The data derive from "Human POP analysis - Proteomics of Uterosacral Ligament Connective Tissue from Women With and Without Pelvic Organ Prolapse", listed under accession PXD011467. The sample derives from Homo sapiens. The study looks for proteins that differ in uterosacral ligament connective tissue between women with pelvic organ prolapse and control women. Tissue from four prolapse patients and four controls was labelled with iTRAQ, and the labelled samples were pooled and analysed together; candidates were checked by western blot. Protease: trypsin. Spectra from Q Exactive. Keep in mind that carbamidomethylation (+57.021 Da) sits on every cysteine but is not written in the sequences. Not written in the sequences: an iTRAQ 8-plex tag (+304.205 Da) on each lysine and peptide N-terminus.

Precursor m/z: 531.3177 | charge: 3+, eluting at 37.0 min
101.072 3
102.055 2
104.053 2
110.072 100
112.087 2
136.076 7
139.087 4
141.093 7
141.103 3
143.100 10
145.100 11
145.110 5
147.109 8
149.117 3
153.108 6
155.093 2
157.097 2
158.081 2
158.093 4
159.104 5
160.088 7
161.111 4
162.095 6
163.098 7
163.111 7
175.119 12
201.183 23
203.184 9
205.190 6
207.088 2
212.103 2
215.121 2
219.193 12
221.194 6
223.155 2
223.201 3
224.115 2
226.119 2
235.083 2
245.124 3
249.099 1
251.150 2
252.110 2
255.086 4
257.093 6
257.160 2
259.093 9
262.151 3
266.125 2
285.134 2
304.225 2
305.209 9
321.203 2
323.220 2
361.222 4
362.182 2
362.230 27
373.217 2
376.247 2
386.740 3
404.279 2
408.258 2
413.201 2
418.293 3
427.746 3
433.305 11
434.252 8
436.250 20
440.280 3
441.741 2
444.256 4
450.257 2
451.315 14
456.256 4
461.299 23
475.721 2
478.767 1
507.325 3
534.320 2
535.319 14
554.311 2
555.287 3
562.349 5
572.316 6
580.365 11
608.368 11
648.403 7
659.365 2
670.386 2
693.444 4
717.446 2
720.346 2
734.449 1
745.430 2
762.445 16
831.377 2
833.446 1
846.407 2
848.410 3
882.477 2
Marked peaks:
102.055 immonium E
104.053 immonium M
110.072 immonium H
305.209 intact tag
408.258 a1+
433.305 y1-H2O+
436.250 b1+
441.741 b5-NH3++
450.257 b5++
451.315 y1+
507.325 a2+
535.319 b2+
562.349 y2-H2O+
580.365 y2+
648.403 b3+
693.444 y3+
734.449 a4+
762.445 b4+
882.477 b5-NH3+
Plausible peptides:
1. MVINHLEK	99%
Theoretical neutral mass: 1590.9377 Da; Precursor error: -4.0 ppm; Cleavages seen: 7 of 7; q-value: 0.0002; Protein: T-complex protein 1 subunit theta (CCT8, P50990); Residues: 55-62; Taxon: Homo sapiens; Neutral mass: 1590.931 Da; Order not fixed by the main ion series: none
Likely co-fragmented peptide: EPQVYTLPPSR/3 at m/z 530.96, with y1+ 175.119, y2+ 262.151, y4+ 456.256, b3+ 659.365, y6+ 670.386, y7+ 833.446